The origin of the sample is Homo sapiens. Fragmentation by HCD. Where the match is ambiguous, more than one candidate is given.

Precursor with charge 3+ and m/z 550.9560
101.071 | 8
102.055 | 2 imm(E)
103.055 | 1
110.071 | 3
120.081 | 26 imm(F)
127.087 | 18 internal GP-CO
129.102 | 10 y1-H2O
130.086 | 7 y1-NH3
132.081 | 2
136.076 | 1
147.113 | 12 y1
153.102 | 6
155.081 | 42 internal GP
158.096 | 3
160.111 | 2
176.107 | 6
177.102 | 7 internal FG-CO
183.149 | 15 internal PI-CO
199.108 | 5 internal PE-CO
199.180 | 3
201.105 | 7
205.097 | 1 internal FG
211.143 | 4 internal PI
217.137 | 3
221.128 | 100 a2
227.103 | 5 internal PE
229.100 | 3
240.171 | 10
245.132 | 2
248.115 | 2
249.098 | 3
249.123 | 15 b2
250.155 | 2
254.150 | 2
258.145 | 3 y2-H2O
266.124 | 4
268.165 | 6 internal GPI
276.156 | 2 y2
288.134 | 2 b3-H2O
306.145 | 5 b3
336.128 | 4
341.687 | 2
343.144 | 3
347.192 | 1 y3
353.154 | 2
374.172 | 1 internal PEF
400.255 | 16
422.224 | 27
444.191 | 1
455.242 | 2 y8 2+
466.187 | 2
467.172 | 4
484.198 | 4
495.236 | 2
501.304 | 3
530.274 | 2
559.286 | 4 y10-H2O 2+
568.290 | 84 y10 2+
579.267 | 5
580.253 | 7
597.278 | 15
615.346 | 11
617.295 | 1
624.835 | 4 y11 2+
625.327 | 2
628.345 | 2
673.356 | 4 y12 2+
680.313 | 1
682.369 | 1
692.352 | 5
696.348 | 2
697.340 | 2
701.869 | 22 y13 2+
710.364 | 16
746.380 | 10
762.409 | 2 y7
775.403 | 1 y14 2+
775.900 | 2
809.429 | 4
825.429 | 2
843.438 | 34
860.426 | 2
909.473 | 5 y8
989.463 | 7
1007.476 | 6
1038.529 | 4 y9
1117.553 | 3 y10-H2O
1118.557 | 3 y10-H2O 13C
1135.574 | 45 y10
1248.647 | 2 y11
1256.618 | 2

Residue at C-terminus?
Lysine, K.

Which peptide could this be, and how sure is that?
1. TFGPIPEFSRATAEK - 0.99

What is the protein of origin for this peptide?
Lambda-crystallin homolog (CRYL1, Q9Y2S2), residues 265 to 279.

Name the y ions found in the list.
y1, y2, y3, y7, y8, y9, y10, y11, y12, y13 and y14.